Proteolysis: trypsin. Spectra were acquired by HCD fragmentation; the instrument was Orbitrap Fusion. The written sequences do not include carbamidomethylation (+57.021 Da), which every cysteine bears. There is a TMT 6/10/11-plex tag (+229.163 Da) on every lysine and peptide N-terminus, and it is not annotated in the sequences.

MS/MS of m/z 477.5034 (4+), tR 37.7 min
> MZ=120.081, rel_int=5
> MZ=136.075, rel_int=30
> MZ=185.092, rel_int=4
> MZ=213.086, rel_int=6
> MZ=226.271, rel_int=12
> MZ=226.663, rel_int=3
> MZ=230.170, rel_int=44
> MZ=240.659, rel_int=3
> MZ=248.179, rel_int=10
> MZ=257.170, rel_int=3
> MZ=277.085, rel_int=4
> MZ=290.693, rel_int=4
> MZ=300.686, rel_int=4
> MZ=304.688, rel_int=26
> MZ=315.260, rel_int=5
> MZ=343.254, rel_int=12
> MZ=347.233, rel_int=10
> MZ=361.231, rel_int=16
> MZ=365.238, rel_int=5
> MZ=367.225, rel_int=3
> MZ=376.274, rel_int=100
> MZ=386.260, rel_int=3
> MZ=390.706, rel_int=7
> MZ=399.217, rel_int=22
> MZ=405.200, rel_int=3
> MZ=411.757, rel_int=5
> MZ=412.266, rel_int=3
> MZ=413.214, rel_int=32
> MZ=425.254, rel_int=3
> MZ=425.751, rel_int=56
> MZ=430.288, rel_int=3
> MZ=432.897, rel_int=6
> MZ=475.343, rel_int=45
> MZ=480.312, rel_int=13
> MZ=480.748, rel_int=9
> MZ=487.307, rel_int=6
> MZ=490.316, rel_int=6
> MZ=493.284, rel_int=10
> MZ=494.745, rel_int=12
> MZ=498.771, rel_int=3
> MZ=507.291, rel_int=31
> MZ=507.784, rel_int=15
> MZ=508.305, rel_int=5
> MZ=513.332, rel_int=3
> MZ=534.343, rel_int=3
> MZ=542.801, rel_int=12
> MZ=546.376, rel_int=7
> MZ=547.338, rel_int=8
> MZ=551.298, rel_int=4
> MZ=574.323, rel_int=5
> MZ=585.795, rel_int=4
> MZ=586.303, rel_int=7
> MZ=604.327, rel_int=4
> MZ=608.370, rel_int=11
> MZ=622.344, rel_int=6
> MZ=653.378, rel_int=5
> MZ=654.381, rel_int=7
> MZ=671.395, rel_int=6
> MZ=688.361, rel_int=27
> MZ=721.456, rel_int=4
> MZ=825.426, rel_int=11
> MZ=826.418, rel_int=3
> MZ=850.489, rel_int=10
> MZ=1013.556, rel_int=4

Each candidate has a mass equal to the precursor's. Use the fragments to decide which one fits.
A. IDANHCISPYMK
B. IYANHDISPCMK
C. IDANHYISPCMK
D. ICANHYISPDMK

Option D.

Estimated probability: 99%
Marked peaks:
immonium Y	136.08
cleaved tag	230.17
a1+	315.26
b1+	343.25
y1+	376.27
b5++	413.21
b6++	494.75
b7++	551.30
b3+	574.32
b8-H2O++	585.80
b8-NH3++	586.30
y3-H2O+	604.33
y3+	622.34
b4+	688.36
b5+	825.43